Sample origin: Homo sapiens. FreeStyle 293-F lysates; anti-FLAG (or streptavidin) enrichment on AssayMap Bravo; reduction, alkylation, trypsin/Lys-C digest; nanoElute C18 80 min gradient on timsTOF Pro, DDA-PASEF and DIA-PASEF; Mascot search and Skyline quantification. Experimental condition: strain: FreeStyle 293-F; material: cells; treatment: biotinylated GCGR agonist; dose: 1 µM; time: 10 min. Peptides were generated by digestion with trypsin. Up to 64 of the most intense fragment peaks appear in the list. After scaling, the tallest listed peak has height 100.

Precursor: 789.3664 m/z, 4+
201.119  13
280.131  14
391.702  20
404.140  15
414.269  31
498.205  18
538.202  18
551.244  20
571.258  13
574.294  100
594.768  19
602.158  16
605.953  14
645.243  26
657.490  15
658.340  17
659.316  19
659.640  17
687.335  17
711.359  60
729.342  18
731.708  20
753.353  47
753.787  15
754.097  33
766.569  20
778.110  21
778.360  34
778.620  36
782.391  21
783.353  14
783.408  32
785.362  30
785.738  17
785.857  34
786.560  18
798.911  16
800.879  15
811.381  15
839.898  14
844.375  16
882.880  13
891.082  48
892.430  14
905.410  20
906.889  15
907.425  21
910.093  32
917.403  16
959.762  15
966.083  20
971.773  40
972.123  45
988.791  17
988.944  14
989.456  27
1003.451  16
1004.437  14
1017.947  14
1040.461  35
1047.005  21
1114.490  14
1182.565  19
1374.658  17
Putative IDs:
  [Carbamidomethyl]-SPWGC[Carbamidomethyl]VGHGALYHSQSPEAFFAHC[Carbamidomethyl]PGIK	doubtful
Measured neutral mass: 3153.436 Da
Fragment annotation: {"y4": 414.269, "y5": 574.294, "y6": 711.359, "y7": 782.391, "y7++": 391.702, "y12++": 687.335, "y17+++": 659.316, "y21+++": 785.362, "y26+++": 971.773, "y27++++": 753.353, "b5": 645.243, "b9++": 498.205, "b18++": 1004.437, "b27+++": 1003.451, "b16-NH3++": 882.880, "WGC[Carbamidomethyl] internal": 404.140}